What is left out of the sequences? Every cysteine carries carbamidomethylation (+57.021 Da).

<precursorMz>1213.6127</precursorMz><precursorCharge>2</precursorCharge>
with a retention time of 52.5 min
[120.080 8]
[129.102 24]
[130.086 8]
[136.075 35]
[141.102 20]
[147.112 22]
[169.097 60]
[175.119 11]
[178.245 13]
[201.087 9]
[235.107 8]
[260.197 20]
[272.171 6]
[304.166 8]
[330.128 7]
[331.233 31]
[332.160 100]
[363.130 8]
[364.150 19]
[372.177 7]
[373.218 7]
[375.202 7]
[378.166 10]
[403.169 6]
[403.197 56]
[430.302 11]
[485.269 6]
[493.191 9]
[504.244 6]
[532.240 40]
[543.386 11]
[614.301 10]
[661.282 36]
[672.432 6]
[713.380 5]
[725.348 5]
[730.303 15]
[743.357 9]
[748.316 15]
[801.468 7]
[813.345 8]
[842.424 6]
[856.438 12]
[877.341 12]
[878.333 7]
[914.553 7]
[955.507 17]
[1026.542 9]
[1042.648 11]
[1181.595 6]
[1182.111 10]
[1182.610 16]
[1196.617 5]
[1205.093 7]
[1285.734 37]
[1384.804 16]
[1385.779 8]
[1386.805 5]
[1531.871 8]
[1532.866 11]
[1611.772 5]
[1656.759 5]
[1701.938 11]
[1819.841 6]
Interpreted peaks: y1 at 147.112, y2 at 260.197, y3 at 331.233, y4 at 430.302, y5 at 543.386, y6 at 672.432, y7 at 801.468, y8 at 914.553, y9 at 1042.648, y12 at 1285.734, y13 at 1384.804, y14 at 1531.871, b2 at 169.097, b3 at 332.160, b4 at 403.197, b5 at 532.240, b6 at 661.282, b7 at 748.316, y1-H2O at 129.102, y1-NH3 at 130.086, y16-CH4SO at 1701.938, b7-H2O at 730.303, b8-H2O at 877.341, b17-CH4SO at 1819.841, a2 at 141.102, a3 at 304.166, a4 at 375.202, a5 at 504.244, parent-NH3++ at 1205.093, int(AE) at 201.087, int(AY) at 235.107, int(AEE) at 330.128, int(YAE) at 364.150, int(LEE) at 372.177, int(YAEE) at 493.191, immonium F at 120.080, immonium Y at 136.075, y14 isotope at 1532.866
Interpretation: [+26.0157]-AAYAEESM[+15.9949]FVGADKLEELVALK - 90%
Modified residues: an acetaldehyde adduct on the N-terminus and oxidation on M8
Calculated monoisotopic mass: 2425.2087 Da
Intensity explained: 77%
Bond coverage: 18 of 21
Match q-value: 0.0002

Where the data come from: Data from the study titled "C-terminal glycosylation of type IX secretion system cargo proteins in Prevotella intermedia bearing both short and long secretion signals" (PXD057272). Sample species: Prevotella intermedia ATCC 25611 = DSM 20706. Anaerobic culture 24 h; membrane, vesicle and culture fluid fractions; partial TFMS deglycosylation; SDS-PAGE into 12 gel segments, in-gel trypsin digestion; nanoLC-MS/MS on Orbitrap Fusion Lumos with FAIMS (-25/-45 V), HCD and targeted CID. Sample conditions: strain: ATCC 25611; medium: brain-heart infusion and tryptic soy broth with hemin, vitamin K and cysteine; time: 24 h growth. The proteins were cleaved with trypsin. Instrument = Orbitrap Fusion Lumos.